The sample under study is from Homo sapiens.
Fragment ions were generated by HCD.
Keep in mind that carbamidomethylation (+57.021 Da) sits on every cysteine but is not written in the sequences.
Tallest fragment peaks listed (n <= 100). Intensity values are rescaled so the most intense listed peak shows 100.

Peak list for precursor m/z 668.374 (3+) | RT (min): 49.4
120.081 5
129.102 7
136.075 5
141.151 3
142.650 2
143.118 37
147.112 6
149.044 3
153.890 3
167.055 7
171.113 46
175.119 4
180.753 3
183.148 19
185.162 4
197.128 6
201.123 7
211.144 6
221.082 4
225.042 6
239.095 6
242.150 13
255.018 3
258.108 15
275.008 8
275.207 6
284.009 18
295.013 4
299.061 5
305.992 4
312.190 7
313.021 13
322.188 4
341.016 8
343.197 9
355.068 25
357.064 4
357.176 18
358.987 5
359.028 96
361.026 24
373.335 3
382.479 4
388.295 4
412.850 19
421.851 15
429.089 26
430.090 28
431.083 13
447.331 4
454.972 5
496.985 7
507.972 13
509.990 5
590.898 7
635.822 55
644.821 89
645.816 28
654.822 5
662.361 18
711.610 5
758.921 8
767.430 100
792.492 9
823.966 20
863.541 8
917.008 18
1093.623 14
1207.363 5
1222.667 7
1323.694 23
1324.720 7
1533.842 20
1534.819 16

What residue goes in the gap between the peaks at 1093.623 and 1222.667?
Spacing 129.044 -> glutamate (E), residue mass 129.043.

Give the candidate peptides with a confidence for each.
VAADIPITETEAYQLLKK (0.99)

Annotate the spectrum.
m/z 129.102: y1-H2O
m/z 136.075: Y immonium
m/z 143.118: a2
m/z 147.112: y1
m/z 171.113: b2
m/z 242.150: b3
m/z 258.108: internal AAD
m/z 275.207: y2
m/z 312.190: internal PIT
m/z 357.176: b4
m/z 388.295: y3
m/z 662.361: y11(2+)
m/z 758.921: y13-NH3(2+)
m/z 767.430: y13(2+)
m/z 792.492: y6
m/z 823.966: y14(2+)
m/z 863.541: y7
m/z 917.008: y16(2+)
m/z 1093.623: y9
m/z 1222.667: y10
m/z 1533.842: y13

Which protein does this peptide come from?
Centrosomal protein kizuna (KIZ, Q2M2Z5), residues 552 to 569.

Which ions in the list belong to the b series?
b2, b3 and b4.

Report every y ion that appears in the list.
y1, y2, y3, y6, y7, y9, y10, y11, y13, y14 and y16.